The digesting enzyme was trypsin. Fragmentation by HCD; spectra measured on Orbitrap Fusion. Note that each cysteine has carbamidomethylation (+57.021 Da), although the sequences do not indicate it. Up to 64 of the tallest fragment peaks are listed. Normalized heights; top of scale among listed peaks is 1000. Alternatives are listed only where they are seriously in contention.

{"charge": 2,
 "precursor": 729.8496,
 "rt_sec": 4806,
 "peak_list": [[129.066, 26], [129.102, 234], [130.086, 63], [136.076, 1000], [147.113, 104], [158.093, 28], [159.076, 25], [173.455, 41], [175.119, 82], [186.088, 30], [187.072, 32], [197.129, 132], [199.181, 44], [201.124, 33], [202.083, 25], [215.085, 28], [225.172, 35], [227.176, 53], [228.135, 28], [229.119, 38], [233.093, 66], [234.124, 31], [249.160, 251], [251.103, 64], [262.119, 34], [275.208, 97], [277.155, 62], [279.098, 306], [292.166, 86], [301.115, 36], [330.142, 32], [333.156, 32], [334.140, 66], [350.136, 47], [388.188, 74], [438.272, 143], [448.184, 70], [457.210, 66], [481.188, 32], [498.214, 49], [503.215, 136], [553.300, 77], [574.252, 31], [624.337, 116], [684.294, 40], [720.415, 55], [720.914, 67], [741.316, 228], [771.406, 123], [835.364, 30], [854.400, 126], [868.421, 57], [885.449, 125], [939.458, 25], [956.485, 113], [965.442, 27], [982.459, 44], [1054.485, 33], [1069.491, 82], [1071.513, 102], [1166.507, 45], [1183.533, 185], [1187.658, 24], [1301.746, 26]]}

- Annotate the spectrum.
  129.102 y1-H2O, 130.086 y1-NH3, 136.076 imm(Y), 147.113 y1, 158.093 internal AN-CO, 159.076 internal DA-CO, 186.088 internal AN, 187.072 internal DA, 197.129 a2, 234.124 internal NF-CO, 251.103 internal YD-CO, 262.119 internal NF, 275.208 y2, 279.098 internal YD, 292.166 internal YK, 301.115 internal DAN, 333.156 internal ANF, 334.140 internal FAD, 350.136 internal YDA, 388.188 b3, 438.272 y3, 448.184 internal DANF, 503.215 b4, 553.300 y4, 574.252 b5, 624.337 y5, 771.406 y6, 835.364 b7, 868.421 y7-NH3, 885.449 y7, 939.458 y8-NH3, 956.485 y8, 1054.485 y9-NH3, 1071.513 y9

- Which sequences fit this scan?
  #1 (-17.03)-QIYDANFADYKK (almost certain, 99%)
Further peaks fit a co-eluting peptide: YINSQLGWCYR/2 at m/z 730.34, with 175.119 y1, 277.155 b2, 498.214 y3, 684.294 y4, 741.316 y5, 854.400 y6, 982.459 y7, 1069.491 y8, 1183.533 y9